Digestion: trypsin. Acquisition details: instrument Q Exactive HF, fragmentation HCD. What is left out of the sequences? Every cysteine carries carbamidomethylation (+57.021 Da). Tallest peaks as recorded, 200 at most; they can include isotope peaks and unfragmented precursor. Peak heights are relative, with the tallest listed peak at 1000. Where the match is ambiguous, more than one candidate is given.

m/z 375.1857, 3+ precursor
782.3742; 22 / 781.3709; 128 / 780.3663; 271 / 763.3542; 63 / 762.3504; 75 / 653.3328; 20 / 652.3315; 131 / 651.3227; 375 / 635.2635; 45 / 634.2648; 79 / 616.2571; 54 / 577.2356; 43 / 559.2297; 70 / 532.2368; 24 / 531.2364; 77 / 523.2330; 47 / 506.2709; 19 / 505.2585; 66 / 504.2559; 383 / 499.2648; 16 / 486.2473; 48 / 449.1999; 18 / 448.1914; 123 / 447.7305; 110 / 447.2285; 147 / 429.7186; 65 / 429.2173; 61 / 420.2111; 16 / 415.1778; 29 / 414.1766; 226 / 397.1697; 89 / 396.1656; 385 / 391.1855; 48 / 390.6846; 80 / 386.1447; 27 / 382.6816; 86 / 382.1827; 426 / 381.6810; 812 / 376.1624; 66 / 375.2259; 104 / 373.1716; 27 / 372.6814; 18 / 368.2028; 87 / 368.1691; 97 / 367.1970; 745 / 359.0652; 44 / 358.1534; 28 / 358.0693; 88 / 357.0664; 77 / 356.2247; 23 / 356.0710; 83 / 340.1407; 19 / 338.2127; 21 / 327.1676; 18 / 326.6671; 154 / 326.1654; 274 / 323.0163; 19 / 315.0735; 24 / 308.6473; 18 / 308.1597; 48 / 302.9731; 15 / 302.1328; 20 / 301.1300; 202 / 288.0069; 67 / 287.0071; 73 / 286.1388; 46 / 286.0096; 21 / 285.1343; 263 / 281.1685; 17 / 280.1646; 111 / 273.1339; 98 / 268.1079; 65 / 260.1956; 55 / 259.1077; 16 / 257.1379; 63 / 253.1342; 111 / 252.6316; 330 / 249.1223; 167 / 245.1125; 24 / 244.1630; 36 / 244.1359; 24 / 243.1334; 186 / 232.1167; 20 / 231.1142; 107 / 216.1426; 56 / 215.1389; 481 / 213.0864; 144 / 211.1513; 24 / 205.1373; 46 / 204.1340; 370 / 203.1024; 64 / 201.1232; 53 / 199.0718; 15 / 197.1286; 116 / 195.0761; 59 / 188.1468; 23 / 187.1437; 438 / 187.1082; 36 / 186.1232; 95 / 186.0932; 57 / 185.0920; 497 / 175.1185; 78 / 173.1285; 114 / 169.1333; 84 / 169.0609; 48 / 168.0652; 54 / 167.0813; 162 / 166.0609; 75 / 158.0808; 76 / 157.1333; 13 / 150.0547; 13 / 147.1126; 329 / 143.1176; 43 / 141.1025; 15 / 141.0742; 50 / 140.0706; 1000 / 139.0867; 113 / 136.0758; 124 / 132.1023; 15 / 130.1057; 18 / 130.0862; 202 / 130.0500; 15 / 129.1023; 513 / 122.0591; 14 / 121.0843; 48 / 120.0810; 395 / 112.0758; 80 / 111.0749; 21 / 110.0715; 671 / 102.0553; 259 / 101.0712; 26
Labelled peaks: [(147.1126, "y1 +K"), (204.1340, "y2 +G"), (367.1970, "y3 +Y"), (504.2559, "y4 +H"), (252.6316, "y4 2+"), (651.3227, "y5 +F"), (326.1654, "y5 2+"), (780.3663, "y6 +E"), (390.6846, "y6 2+"), (447.2285, "y7 2+ +L"), (129.1023, "y1-H2O"), (130.0862, "y1-NH3"), (186.1232, "y2-H2O"), (187.1082, "y2-NH3"), (486.2473, "y4-H2O"), (762.3504, "y6-H2O"), (381.6810, "y6-H2O 2+"), (213.0864, "b2-H2O"), (102.0553, "a1"), (203.1024, "a2"), (187.1437, "int. TL-CO"), (197.1286, "int. TL-H2O"), (215.1389, "int. TL"), (243.1334, "int. LE"), (257.1379, "int. FH-CO"), (273.1339, "int. HY-CO"), (285.1343, "int. FH"), (301.1300, "int. HY"), (358.1534, "int. HYG"), (396.1656, "int. EFH-H2O"), (414.1766, "int. EFH"), (577.2356, "int. EFHY"), (110.0715, "Imm-H"), (120.0810, "Imm-F"), (136.0758, "Imm-Y"), (111.0749, "Imm-H 13C"), (121.0843, "Imm-F 13C"), (130.1057, "y1-H2O 13C"), (188.1468, "int. TL-CO 13C"), (205.1373, "y2 13C"), (216.1426, "int. TL 13C"), (244.1359, "int. LE 13C"), (253.1342, "y4 2+ 13C"), (286.1388, "int. FH 13C"), (302.1328, "int. HY 13C"), (326.6671, "y5 2+ 13C"), (327.1676, "y5 2+ 13C2"), (368.2028, "y3 13C"), (382.1827, "y6-H2O 2+ 13C"), (382.6816, "y6-H2O 2+ 13C2"), (391.1855, "y6 2+ 13C"), (397.1697, "int. EFH-H2O 13C"), (415.1778, "int. EFH 13C"), (447.7305, "y7 2+ 13C"), (505.2585, "y4 13C"), (652.3315, "y5 13C"), (653.3328, "y5 13C2"), (763.3542, "y6-H2O 13C"), (781.3709, "y6 13C"), (782.3742, "y6 13C2")]
Putative IDs:
1) ETLEFHYGK, high, 99%
Mods: none; Formula: C52H74N12O16; Theoretical neutral mass: 1122.5346 Da; Explained intensity: 69%; Backbone bonds with an ion: 7 of 8; Precursor neutral mass: 1122.535 Da